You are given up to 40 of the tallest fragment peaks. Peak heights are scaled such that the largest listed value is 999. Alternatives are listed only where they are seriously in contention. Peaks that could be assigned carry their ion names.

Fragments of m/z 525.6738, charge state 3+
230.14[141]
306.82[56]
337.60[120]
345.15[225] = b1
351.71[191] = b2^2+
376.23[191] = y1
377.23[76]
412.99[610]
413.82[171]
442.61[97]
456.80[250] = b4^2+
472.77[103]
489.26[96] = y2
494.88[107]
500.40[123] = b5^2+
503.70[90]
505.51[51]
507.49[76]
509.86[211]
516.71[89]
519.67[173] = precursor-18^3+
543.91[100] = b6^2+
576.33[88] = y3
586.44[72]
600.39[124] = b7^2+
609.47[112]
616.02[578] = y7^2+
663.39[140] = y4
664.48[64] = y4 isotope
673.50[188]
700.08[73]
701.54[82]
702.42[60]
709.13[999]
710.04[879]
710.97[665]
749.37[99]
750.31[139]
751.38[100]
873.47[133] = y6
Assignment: (tmt)-DK(tmt)PLSSIK(tmt)
ID confidence: 99%
Competing matches: none in contention
Chemical formula: C63[13C]12H130N13[15N]3O19; Bond coverage: 6 of 7; Observed mass: 1574.000 Da; Stretches of unproven order: P3-L4

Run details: Material from Mus musculus was analysed. The sample was digested using trypsin. These are CID spectra acquired on Orbitrap Fusion Lumos. Fragment m/z values are accurate only to about 0.5.